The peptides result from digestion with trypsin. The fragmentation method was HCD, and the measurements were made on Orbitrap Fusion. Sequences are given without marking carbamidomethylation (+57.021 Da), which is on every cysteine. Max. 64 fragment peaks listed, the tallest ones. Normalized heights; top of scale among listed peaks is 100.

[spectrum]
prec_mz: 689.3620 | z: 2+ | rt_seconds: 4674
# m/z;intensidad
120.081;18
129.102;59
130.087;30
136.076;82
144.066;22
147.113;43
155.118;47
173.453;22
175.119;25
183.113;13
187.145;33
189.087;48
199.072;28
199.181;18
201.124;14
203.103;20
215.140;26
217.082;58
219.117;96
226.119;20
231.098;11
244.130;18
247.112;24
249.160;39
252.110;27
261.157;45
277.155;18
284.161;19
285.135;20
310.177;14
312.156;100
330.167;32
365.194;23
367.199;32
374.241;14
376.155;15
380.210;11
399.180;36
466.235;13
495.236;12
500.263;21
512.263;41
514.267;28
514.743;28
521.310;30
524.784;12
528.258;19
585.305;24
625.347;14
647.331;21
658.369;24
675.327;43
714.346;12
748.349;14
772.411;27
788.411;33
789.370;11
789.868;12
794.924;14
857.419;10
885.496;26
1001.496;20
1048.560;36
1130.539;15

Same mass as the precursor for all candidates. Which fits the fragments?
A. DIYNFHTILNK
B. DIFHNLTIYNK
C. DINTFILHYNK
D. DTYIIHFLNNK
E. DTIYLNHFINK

Best fit: E

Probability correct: 0.99
Assigned peaks: 147.11 [y1+], 261.16 [y2+], 374.24 [y3+], 521.31 [y4+], 658.37 [y5+], 772.41 [y6+], 885.50 [y7+], 1048.56 [y8+], 524.78 [y8++], 217.08 [b2+], 330.17 [b3+], 857.42 [b7+], 129.10 [y1-H2O+], 130.09 [y1-NH3+], 244.13 [y2-NH3+], 199.07 [b2-H2O+], 312.16 [b3-H2O+], 189.09 [a2+], 365.19 [internal-LNH], 399.18 [internal-NHF], 512.26 [internal-LNHF], 528.26 [internal-YLNH], 120.08 [immonium F], 136.08 [immonium Y]
Likely interfering peptide: M(+15.99)VESSLEAFGYK/2 at m/z 688.82, with 247.11 [b2+], 310.18 [y2+], 367.20 [y3+], 376.16 [b3+], 514.27 [y4+], 585.31 [y5+], 714.35 [y6+], 1001.50 [y9+], 1130.54 [y10+]